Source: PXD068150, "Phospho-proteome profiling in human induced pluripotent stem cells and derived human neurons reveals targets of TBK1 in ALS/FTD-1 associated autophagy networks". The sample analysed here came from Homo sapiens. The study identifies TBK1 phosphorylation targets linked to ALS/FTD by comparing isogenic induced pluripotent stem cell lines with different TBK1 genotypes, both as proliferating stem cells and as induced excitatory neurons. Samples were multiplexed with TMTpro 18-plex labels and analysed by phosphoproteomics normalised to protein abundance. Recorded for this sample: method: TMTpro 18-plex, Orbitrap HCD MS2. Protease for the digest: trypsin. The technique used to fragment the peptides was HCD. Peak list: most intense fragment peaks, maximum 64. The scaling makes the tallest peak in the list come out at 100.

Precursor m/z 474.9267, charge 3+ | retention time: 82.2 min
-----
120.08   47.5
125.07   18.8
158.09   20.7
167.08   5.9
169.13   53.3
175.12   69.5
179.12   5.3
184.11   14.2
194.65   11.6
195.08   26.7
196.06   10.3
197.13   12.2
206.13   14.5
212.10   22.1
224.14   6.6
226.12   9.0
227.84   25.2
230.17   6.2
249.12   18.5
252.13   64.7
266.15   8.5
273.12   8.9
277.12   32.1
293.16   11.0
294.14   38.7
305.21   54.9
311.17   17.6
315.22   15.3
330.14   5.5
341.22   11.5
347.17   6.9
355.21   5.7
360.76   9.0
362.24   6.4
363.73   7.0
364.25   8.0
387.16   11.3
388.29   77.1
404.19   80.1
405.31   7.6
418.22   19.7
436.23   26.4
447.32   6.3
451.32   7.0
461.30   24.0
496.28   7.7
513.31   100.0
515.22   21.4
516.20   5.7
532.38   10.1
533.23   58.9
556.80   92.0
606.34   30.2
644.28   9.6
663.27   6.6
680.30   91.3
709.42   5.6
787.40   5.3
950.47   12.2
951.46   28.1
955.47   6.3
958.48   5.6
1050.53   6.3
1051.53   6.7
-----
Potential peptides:
  NPVK[TMTpro]FEGGDR, near certain
Modifications: a TMTpro tag on K4
Formula: C56[13C]7H100N16[15N]2O19
Calculated mass: 1421.7588 Da
Error: -0.3 ppm
Intensity explained: 60%
Species: Homo sapiens
Stretches of unproven order: N1-P2, G8-D9
Fragment matches: 120.08 = immonium F, 158.09 = y1-17, 169.13 = int PV-28, 175.12 = y1, 184.11 = a2, 195.08 = b2-17, 197.13 = int PV, 212.10 = b2, 249.12 = int FE-28, 273.12 = y2-17, 277.12 = int FE, 293.16 = b3-18, 294.14 = b3-17, 305.21 = whole tag, 311.17 = b3, 330.14 = y3-17, 347.17 = y3, 363.73 = b4-17^2, 387.16 = y4-17, 404.19 = y4, 515.22 = y5-18, 516.20 = y5-17, 532.38 = int VK[TMTpro], 533.23 = y5, 556.80 = y7^2, 606.34 = y8^2, 663.27 = y6-17, 680.30 = y6, 709.42 = int K[TMTpro]FE